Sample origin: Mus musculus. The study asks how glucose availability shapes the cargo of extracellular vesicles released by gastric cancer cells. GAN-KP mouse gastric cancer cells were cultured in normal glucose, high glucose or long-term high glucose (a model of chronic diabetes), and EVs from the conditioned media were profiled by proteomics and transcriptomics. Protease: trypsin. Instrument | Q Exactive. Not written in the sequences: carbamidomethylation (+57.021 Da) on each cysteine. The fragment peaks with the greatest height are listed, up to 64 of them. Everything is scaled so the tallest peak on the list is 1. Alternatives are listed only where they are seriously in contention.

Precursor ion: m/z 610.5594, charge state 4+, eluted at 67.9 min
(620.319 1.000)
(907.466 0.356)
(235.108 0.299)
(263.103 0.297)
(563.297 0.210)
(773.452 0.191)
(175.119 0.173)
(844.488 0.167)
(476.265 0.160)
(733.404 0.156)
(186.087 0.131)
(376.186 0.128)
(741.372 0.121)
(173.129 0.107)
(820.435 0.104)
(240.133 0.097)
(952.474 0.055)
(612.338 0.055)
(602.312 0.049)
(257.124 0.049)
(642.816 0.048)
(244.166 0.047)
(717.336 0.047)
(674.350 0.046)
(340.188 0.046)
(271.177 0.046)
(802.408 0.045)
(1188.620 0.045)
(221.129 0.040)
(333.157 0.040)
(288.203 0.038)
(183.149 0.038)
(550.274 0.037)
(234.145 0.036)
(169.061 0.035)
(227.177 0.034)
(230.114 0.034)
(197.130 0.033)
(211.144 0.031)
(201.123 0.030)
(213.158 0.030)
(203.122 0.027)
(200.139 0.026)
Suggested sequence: GSEKPLEQTFANMVSSLGSGMIR (confidence 99%)
Modified residues: none
Chemical formula: C103H171N29O35S2
Precursor error: +6.2 ppm
Share of listed intensity explained: 65%
Cleavages seen: 11 of 22
From protein: Phosphatidylinositol-3-phosphatase SAC1 (Sacm1l, Q9EP69)
Taxon: Mus musculus
Observed mass: 2438.208 Da
Explained peaks:
* 620.319 = y6+
* 907.466 = y9+
* 563.297 = y5+
* 175.119 = y1+
* 476.265 = y4+
* 733.404 = y7+
* 186.087 = internal AN
* 741.372 = b7+
* 173.129 = internal SL-CO
* 820.435 = y8+
* 952.474 = b9-H2O+
* 612.338 = b6+
* 602.312 = y6-H2O+
* 642.816 = b12-H2O++
* 717.336 = b13++
* 340.188 = internal PLE
* 271.177 = y2-NH3+
* 333.157 = internal FAN
* 288.203 = y2+
* 183.149 = internal PL-CO
* 550.274 = b10-H2O++
* 230.114 = internal QT
* 211.144 = internal PL
* 201.123 = internal SL